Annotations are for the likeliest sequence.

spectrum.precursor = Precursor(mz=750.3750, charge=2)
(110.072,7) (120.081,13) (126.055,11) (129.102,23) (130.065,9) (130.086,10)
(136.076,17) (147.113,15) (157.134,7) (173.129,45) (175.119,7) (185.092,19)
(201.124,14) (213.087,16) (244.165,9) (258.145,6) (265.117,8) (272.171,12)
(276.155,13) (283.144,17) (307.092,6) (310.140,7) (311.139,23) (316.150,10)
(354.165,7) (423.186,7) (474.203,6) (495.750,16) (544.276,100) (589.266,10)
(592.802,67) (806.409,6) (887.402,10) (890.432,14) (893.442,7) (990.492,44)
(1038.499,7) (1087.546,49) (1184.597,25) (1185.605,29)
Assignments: y1-H2O at 129.102, y1-NH3 at 130.086, y1 at 147.113, a2 at 173.129, internal PS at 185.092, b2 at 201.124, internal DP at 213.087, y2-H2O at 258.145, y2 at 276.155, internal DPP at 310.140, b3 at 316.150, y9++ at 495.750, y10++ at 544.276, y11++ at 592.802, y7 at 806.409, y8 at 893.442, y9 at 990.492, y10 at 1087.546, y11 at 1184.597, y11 isotope at 1185.605
Match: SIDPPPSIQASMEK (almost certain)
Molecular formula: C64H106N16O23S
Intensity explained: 72%
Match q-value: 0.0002
Source protein: Uncharacterized protein Rv1488 (Rv1488, P9WPR9)
Location: 167-180
Precursor neutral mass: 1498.735 Da
Order not fixed by the main ion series: S1-I2, I8-M12

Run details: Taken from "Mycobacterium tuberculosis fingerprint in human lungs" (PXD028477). Species listed for the study: Homo sapiens and Mycobacterium tuberculosis H37Rv. Sample details: material: exhaled breath condensate; extract: total protein, trypsin digest. The peptides come from proteins digested with trypsin. Which instrument? Q Exactive HF-X.